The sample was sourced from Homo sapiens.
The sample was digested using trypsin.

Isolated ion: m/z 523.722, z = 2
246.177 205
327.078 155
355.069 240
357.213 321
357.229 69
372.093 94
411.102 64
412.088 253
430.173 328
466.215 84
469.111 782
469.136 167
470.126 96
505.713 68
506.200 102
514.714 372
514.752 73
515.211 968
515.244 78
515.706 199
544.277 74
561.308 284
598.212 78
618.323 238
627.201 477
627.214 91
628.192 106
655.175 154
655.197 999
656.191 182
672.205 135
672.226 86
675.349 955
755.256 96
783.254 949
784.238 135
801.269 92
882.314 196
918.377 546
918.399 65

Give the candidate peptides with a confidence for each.
1. QY[+79.9663]GGWEVK: 0.99

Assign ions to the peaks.
y2 +VK (246.177), y4 +WE (561.308), y5 +G (618.323), y6 +G (675.349), y7 +Y[+79.9663] (918.377), b2 +QY[+79.9663] (372.093), b5 +GGW (672.226), b6 +E (801.269), y3-18 (357.213), y4-17 (544.277), b2-17 (355.069), b3-18 (411.102), b3-17 (412.088), b4-17 (469.111), b5-17 (655.197), b6-18 (783.254), b6-17 (784.238), b7-18 (882.314), prec-18(2+) (514.714), prec-17(2+) (515.211), int GGWE (430.173)

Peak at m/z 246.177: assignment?
It is y2 at m/z 246.177: the last 2 residues (VK), charge 1+.